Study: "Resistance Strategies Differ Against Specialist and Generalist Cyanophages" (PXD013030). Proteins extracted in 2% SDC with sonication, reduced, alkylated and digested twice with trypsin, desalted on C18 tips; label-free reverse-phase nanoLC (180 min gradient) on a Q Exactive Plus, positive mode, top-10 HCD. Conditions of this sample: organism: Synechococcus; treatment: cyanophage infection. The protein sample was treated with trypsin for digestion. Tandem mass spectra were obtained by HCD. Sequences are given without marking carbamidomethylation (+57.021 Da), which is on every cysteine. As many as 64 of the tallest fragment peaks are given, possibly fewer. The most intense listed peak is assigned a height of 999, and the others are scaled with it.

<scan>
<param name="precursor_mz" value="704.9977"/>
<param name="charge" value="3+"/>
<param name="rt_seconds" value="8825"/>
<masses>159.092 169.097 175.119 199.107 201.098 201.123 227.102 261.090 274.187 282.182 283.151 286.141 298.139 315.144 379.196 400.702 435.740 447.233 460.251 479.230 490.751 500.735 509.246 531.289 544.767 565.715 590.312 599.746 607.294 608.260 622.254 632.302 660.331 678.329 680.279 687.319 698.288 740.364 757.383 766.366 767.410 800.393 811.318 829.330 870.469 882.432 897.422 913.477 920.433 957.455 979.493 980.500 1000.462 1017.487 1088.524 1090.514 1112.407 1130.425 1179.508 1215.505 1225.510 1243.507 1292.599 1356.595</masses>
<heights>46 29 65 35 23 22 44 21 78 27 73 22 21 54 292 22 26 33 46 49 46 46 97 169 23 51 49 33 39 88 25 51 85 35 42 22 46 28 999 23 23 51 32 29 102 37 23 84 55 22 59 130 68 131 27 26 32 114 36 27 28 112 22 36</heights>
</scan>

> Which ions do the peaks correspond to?
175.119	y1
274.187	y2
460.251	y4
531.289	y5
660.331	y6
757.383	y7
379.196	y7^2
870.469	y8
435.740	y8^2
698.288	b6
829.330	b7
1130.425	b10
565.715	b10^2
1243.507	b11
622.254	b11^2
1356.595	b12
740.364	y7-17
680.279	b6-18
811.318	b7-18
1112.407	b10-18
1179.508	b11-64
1292.599	b12-64
199.107	int(PE-28)
227.102	int(PE)
261.090	int(ME)
286.141	int(DGL)
298.139	int(PEA)

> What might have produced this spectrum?
EM[+15.9949]HQGVMEDGLLPEAGEVR, 95%

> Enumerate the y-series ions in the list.
y1, y2, y4, y5, y6, y7 and y8.

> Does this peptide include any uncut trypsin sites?
The peptide contains none.

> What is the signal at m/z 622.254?
The signal at m/z 622.254 is annotated b11^2: the first 11 residues (EMHQGVMEDGL), charge 2+.

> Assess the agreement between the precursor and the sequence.
Computed m/z 704.9945, giving +4.6 ppm error.